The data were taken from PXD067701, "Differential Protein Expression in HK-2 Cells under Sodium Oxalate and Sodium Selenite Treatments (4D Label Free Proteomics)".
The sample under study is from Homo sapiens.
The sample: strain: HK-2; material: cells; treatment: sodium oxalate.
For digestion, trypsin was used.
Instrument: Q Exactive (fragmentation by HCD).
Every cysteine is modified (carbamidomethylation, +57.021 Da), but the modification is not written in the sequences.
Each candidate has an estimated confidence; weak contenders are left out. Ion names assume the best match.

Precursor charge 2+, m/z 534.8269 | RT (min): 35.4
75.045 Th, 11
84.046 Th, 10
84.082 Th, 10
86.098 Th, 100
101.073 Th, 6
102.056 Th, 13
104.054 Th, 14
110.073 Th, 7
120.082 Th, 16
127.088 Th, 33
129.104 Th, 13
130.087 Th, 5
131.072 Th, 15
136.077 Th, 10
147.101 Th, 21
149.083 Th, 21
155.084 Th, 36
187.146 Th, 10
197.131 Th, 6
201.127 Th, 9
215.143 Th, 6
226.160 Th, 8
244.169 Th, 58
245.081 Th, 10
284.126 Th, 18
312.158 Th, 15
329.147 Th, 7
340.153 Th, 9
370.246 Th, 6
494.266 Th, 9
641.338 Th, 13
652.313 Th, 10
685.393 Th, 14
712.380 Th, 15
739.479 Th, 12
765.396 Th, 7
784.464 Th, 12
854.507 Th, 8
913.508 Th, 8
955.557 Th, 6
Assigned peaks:
ion	m/z
y2 +PK	244.169
y7	739.479
y7^2	370.246
y8 +D	854.507
y9 +T	955.557
b2 +IT	215.143
y1-H2O	129.104
y1-NH3	130.087
y2-H2O	226.160
b2-H2O	197.131
b3-H2O	312.158
a2	187.146
imm. K-NH3	84.082
imm. L/I	86.098
Call: ITDPVVLSPK
Certainty: 85%
Also possible: anything else (confidence 15%)
Mods: none
Chemical formula: C49H85N11O15
Calculated monoisotopic mass: 1067.6227 Da
Error: +15.5 ppm
Explained intensity: 43%
Taxon: Homo sapiens
Observed mass: 1067.639 Da